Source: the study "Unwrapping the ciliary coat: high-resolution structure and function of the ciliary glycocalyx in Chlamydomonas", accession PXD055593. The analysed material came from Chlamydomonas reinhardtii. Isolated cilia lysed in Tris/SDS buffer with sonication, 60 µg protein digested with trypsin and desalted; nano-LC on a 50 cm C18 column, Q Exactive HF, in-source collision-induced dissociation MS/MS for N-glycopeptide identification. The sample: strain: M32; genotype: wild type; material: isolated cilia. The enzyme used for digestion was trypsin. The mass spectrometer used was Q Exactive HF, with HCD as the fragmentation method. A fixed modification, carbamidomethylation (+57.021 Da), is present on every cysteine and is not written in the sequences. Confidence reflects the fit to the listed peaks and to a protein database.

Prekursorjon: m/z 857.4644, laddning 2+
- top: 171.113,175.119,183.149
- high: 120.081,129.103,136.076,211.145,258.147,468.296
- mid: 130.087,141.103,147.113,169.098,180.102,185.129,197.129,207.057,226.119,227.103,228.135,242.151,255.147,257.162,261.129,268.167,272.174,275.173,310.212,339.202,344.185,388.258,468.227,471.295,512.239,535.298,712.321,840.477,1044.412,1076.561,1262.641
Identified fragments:
147.113,y1 +K
275.173,y2 +Q
388.258,y3 +I
535.298,y4 +M[+15.9949]
1076.561,y9
1262.641,y11 +GE
171.113,b2 +IG
242.151,b3 +A
339.202,b4 +P
129.103,y1-H2O
130.087,y1-NH3
257.162,y2-H2O
258.147,y2-NH3
471.295,y4-CH4SO
226.119,int. GAP
268.167,int. PLG
512.239,int. PLGED
Best hit: IGAPLGEDEAILM[+15.9949]IQK
ID confidence: very high
Molecular formula: C75H128N18O25S
Precursor error: +7.2 ppm
Measured neutral mass: 1712.914 Da
Order not fixed by the main ion series: I1-G2, G6-E7, D8-L12